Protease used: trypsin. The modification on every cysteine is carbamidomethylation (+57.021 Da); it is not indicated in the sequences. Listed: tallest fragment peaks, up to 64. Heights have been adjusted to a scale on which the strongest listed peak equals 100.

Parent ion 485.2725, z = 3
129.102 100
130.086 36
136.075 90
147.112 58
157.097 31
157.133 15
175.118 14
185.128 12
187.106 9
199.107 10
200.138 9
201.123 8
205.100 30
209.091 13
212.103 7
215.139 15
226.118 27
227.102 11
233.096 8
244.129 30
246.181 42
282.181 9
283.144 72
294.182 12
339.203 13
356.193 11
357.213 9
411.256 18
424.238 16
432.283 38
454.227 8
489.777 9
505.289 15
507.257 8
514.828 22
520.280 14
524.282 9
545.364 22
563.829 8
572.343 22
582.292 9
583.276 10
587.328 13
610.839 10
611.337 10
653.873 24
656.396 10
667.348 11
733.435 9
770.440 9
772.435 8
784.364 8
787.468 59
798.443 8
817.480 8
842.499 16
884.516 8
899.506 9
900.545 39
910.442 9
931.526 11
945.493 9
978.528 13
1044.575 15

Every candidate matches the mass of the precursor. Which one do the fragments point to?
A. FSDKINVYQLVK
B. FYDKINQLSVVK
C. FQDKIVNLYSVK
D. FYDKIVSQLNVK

B.

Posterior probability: 99%
Peak assignments: 147.112 (y1); 246.181 (y2); 432.283 (y4); 545.364 (y5); 787.468 (y7); 900.545 (y8); 514.828 (y9²⁺); 572.343 (y10²⁺); 653.873 (y11²⁺); 667.348 (b5); 129.102 (y1-H2O); 130.086 (y1-NH3); 656.396 (y6-NH3); 770.440 (y7-NH3); 563.829 (y10-NH3²⁺); 283.144 (a2); 187.106 (int(SV)); 201.123 (int(LS)); 244.129 (int(DK)); 356.193 (int(INQ)); 357.213 (int(DKI)); 520.280 (int(YDKI)); 136.075 (Y immonium)